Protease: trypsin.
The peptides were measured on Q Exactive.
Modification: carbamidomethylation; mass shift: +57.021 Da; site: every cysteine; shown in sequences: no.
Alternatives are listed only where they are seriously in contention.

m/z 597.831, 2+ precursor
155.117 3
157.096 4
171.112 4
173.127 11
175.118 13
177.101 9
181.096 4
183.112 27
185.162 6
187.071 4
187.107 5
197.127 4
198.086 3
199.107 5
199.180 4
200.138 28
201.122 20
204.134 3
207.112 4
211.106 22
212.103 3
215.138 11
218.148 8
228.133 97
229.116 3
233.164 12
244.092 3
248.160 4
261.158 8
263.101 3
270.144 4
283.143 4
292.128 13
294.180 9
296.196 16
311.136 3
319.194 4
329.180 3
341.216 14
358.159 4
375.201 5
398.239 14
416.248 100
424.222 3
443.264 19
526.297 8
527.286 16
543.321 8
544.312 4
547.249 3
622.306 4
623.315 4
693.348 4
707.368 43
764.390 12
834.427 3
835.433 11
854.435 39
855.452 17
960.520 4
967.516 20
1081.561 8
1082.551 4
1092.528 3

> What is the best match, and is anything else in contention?
  LNLFYQPTAK 0.99

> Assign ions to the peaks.
171.11 is int PT-CO; 181.10 is int PT-H2O; 199.11 is int PT; 200.14 is a2; 201.12 is y2-NH3; 211.11 is b2-NH3; 218.15 is y2; 228.13 is b2; 233.16 is int LF-CO; 261.16 is int LF; 270.14 is int PTA; 283.14 is int FY-CO; 292.13 is int YQ; 311.14 is int FY; 319.19 is y3; 341.22 is b3; 375.20 is int NLF; 398.24 is y4-H2O; 416.25 is y4; 424.22 is int LFY; 526.30 is y5-H2O; 707.37 is y6; 854.44 is y7; 967.52 is y8; 1081.56 is y9

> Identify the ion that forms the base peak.
The annotation at m/z 416.248 is y4, which stands for the last 4 residues (PTAK), charge 1+.

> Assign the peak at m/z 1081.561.
You are looking at y9 at m/z 1081.561, which corresponds to the last 9 residues (NLFYQPTAK), charge 1+.

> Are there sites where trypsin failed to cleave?
Missed cleavages: none.